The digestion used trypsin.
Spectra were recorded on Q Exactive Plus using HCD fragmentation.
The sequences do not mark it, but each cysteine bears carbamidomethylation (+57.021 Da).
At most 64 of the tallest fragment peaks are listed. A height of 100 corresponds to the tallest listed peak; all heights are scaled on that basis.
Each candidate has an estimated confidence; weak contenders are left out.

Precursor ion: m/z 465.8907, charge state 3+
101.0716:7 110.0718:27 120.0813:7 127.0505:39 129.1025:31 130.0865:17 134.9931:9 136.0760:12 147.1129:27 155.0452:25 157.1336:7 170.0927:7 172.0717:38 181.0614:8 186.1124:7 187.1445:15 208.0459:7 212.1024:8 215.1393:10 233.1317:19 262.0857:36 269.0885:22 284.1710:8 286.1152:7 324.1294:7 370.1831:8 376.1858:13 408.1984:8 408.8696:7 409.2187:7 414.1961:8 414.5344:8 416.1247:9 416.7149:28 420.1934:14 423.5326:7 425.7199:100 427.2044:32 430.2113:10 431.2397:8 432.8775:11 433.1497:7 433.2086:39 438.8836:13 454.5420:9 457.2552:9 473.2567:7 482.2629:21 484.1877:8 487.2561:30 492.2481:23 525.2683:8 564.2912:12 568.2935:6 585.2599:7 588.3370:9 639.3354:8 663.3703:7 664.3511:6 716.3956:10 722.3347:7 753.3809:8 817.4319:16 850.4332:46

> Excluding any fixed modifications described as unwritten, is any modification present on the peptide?
Yes. Modification list: oxidation on M4.

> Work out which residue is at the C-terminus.
That is lysine (K).

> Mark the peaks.
m/z 147.11: y1
m/z 284.17: y2
m/z 431.24: y3
m/z 568.29: y4
m/z 639.34: y5
m/z 753.38: y6
m/z 850.43: y7
m/z 425.72: y7 2+
m/z 482.26: y8 2+
m/z 408.87: y10 3+
m/z 172.07: b2
m/z 286.12: b3
m/z 433.15: b4
m/z 129.10: y1-H2O
m/z 130.09: y1-NH3
m/z 155.05: b2-NH3
m/z 269.09: b3-NH3
m/z 416.12: b4-NH3
m/z 110.07: immonium H
m/z 120.08: immonium F

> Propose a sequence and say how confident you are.
GNNM[+15.9949]IPNAHFHK, probability 99%